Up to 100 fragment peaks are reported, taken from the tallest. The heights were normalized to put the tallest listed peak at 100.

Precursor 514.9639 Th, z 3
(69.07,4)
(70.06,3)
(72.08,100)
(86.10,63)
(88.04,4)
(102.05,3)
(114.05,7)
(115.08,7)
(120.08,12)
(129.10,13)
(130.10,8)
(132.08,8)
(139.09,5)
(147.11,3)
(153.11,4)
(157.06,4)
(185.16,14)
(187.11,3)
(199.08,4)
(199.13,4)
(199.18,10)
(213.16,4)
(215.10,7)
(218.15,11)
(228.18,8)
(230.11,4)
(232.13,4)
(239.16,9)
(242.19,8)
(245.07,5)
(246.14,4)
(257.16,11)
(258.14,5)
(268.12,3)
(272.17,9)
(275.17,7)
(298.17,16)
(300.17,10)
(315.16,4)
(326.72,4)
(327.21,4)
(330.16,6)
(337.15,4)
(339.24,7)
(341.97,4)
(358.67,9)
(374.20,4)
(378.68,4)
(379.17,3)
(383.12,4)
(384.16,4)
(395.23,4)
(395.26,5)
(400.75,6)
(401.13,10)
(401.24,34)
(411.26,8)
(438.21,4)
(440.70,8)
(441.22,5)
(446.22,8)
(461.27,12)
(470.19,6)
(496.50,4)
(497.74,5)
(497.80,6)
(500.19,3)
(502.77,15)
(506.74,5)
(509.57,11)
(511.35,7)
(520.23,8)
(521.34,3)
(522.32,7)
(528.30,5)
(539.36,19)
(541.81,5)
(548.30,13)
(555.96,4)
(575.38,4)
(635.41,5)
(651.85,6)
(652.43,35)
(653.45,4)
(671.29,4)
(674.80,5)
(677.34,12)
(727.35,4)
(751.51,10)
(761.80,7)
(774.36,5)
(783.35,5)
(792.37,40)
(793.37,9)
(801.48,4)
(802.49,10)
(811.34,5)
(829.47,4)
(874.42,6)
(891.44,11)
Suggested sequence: KLPSILVDESSVQK (prob. 99%)
Modified residues: none | Chemical formula: C68H119N17O23 | Theoretical neutral mass: 1541.8665 Da | Cleavages seen: 10 of 13 | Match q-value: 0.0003 | Source protein: Proteasome subunit alpha type (L484_009634, W9R4F2) | Order not shown by the fragments: K1-L2, S4-I5, S11-V12
Explained peaks:
- imm. P, 70.06
- imm. V, 72.08
- imm. L/I, 86.10
- imm. D, 88.04
- y1-H2O, 129.10
- y1, 147.11
- internal-LV-CO, 185.16
- internal-SV, 187.11
- internal-LV, 213.16
- internal-VD, 215.10
- b2, 242.19
- y2-NH3, 258.14
- y2, 275.17
- internal-LPS, 298.17
- b6++, 326.72
- b3, 339.24
- internal-LPSI, 411.26
- y8++, 446.22
- y4, 461.27
- y9++, 502.77
- b5-H2O, 521.34
- b5-NH3, 522.32
- b5, 539.36
- b10++, 541.81
- y5, 548.30
- b6-NH3, 635.41
- b6, 652.43
- y6, 677.34
- b7, 751.51
- y7-H2O, 774.36
- y7, 792.37
- y8-NH3, 874.42
- y8, 891.44

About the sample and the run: The origin of the sample is Morus alba. Sample details: material: suspension culture cells; extract: total protein, phenol extraction, tryptic digest. The protease used was trypsin. Spectra from 6550 iFunnel Q-TOF LC/MS, fragmentation method CID.